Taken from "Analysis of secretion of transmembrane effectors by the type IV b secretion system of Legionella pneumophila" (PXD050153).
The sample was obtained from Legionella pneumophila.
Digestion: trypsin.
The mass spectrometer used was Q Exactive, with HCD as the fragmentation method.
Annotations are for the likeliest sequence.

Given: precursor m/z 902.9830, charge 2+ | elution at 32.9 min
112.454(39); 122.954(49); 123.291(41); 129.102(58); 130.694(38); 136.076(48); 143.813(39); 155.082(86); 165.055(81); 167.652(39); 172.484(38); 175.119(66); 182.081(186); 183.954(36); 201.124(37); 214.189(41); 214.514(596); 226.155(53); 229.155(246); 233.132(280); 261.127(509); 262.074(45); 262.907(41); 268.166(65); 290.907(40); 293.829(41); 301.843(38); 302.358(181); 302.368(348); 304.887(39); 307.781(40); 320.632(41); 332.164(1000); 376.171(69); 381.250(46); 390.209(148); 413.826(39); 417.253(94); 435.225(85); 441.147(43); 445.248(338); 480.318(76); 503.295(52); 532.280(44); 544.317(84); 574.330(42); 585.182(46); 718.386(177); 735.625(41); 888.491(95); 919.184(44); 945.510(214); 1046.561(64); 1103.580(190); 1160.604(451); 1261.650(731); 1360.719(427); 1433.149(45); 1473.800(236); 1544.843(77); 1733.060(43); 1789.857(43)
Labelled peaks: 175.12 y1 | 390.21 y3 | 503.30 y4 | 574.33 y5 | 718.39 y7 | 888.49 y9 | 945.51 y10 | 1046.56 y11 | 1103.58 y12 | 1160.60 y13 | 1261.65 y14 | 1360.72 y15 | 1473.80 y16 | 1544.84 y17 | 261.13 b2 | 332.16 b3 | 445.25 b4 | 544.32 b5 | 268.17 b3-CH4SO | 381.25 b4-CH4SO | 480.32 b5-CH4SO | 233.13 a2 | 417.25 a4 | 201.12 internal VT
Peptide matches:
1. M[+15.9949]IAIVTGGTGGIGSAISQR, probability 99%
Chemical formula: C75H133N23O26S
Precursor error: +0.1 ppm
Share of listed intensity explained: 64%
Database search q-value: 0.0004
Observed mass: 1803.951 Da
Order taken from the database: M1-I2, G11-I12, G13-S14, S17-Q18